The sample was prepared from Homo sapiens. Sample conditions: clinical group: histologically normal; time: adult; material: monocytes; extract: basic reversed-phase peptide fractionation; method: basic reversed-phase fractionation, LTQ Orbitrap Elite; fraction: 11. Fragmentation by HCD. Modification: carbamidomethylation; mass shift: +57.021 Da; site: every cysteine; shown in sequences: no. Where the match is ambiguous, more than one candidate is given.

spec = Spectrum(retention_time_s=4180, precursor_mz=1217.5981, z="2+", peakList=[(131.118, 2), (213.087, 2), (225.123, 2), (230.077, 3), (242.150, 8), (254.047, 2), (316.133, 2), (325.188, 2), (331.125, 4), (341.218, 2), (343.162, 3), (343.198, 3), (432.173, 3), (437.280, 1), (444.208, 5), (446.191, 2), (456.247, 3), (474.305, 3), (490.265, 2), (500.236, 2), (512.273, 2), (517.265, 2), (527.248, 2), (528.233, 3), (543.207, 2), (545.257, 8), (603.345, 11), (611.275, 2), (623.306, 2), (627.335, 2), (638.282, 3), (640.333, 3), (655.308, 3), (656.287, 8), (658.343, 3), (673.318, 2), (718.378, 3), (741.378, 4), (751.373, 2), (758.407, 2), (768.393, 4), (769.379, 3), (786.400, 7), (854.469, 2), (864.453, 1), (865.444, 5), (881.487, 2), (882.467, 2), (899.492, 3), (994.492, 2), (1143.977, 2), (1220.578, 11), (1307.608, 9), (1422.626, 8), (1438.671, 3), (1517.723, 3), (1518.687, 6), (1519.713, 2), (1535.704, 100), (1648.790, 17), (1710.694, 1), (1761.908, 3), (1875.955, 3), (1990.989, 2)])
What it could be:
  LQTTDNLLPMSPEEFDEVSRI (secure)
Modifications: none | Formula: C105H168N26O38S | Source protein: Signal transducer and activator of transcription 1-alpha/beta (STAT1, P42224) | Location: 717-737 | Species: Homo sapiens | Precursor neutral mass: 2433.182 Da
Matched peaks:
225.123 → b_2-NH3
230.077 → DN internal
242.150 → b_2
316.133 → PMS internal
325.188 → b_3-H2O
331.125 → TDN internal
341.218 → NLL internal
343.162 → DNL internal
343.198 → b_3
432.173 → TTDN internal
444.208 → TDNL internal
446.191 → QTTD internal
456.247 → DNLL internal
474.305 → y_4
603.345 → y_5
655.308 → b_6-H2O
656.287 → b_6-NH3
673.318 → b_6
718.378 → y_6
758.407 → a_7
768.393 → b_7-H2O
769.379 → b_7-NH3
786.400 → b_7
865.444 → y_7
881.487 → b_8-H2O
882.467 → b_8-NH3
899.492 → b_8
994.492 → y_8
1220.578 → y_10
1307.608 → y_11
1438.671 → y_12
1517.723 → y_13-H2O
1518.687 → y_13-NH3
1535.704 → y_13
1648.790 → y_14
1761.908 → y_15